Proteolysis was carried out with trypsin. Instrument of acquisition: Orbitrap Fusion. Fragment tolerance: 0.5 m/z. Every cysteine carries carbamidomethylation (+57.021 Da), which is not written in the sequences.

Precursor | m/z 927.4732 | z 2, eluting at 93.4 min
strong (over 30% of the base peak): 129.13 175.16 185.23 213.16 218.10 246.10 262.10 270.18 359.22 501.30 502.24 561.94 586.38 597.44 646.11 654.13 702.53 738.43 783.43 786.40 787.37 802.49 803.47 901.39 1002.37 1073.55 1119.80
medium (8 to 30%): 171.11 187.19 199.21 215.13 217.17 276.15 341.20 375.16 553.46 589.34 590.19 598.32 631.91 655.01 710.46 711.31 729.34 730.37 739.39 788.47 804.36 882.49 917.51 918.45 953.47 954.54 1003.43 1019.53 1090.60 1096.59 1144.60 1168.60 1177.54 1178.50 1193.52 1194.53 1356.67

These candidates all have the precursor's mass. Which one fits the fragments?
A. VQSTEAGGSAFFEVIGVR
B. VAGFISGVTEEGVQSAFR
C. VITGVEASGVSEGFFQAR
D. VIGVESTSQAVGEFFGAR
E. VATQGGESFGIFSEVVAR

D; VIGVESTSQAVGEFFGAR.

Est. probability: 0.99
Peak labels: y1 175.16, a2 185.23, b2 213.16, y2 246.10, b3 270.18, a4 341.20, y5 597.44, y5 M+1 598.32, y7 783.43, y8 882.49, b9 901.39, p-H2O++ 918.45, y9 953.47, y11 1168.60, y13 1356.67